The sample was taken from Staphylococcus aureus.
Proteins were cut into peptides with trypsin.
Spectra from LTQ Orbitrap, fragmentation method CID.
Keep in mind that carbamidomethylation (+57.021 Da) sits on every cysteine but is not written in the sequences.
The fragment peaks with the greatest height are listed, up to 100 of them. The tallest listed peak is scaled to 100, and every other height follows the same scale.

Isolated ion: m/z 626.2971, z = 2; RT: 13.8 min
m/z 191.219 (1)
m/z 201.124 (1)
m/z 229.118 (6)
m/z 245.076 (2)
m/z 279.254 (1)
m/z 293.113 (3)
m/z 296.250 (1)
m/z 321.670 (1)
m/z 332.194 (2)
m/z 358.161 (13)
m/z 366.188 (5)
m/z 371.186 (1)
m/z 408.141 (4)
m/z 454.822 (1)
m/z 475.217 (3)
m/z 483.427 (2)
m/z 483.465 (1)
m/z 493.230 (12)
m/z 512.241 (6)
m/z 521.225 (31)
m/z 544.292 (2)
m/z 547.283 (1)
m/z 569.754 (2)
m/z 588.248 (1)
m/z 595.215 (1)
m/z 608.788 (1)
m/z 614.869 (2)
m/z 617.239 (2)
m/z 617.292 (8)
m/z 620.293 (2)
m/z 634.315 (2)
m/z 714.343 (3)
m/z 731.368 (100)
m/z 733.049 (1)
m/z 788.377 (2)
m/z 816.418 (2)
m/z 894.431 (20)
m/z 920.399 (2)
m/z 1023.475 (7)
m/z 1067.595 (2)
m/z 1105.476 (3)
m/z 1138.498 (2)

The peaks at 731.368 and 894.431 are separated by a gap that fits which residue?
Taking the difference yields 163.063, in agreement with tyrosine (Y), residue mass 163.063.

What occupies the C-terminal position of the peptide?
K, lysine.

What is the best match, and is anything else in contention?
IDEYPSSQGQK [very strong]

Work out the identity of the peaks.
731.368 y7 | 521.225 b4 | 894.431 y8 | 358.161 b3 | 493.230 a4 | 617.292 prec-H2O^2 | 1023.475 y9 | 229.118 b2 | 512.241 y9^2 | 366.188 y7^2 | 408.141 internal-DEY | 293.113 internal-EY | 714.343 y7-NH3 | 1105.476 b10 | 569.754 y10^2 | 332.194 y3 | 920.399 b8 | 1138.498 y10 | 634.315 y6 | 245.076 internal-DE | 547.283 y5 | 201.124 a2

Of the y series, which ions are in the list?
y3, y5, y6, y7, y8, y9 and y10.

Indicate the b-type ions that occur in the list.
b2, b3, b4, b8 and b10.

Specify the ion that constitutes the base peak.
m/z 731.368 corresponds to y7, i.e. the last 7 residues (PSSQGQK), charge 1+.

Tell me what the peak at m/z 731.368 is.
Ion y7 is the peak at m/z 731.368: the last 7 residues (PSSQGQK), charge 1+.